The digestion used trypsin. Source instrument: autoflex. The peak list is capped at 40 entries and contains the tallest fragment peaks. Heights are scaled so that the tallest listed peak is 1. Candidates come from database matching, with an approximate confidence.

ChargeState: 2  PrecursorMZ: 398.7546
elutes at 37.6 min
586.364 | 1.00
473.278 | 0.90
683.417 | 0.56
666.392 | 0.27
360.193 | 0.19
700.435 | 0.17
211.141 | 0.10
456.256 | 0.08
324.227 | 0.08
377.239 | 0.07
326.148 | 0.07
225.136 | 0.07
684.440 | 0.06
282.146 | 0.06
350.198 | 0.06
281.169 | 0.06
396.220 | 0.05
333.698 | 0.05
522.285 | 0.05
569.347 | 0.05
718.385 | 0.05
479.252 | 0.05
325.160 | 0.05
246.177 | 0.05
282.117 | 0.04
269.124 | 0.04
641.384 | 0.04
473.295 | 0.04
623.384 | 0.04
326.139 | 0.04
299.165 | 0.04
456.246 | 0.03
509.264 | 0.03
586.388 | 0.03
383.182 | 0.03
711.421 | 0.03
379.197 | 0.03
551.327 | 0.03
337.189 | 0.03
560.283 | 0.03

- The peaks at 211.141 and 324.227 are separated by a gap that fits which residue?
  For a gap of 113.086, the match is leucine or isoleucine (L/I), with residue mass 113.084.

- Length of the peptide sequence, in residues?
  It contains 7 residues.

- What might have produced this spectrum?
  {"LPLLGQR": "95%"}

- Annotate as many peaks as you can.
  y3 = 360.193, y4 = 473.278, y5 = 586.364, y6 = 683.417, b2 = 211.141, b3 = 324.227, y4-NH3 = 456.256, y5-NH3 = 569.347, y6-NH3 = 666.392, y6-NH3^2 = 333.698

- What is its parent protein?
  Torsin-3A (TOR3A, Q9H497), residues 90 to 96.

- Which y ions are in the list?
  y3, y4, y5 and y6.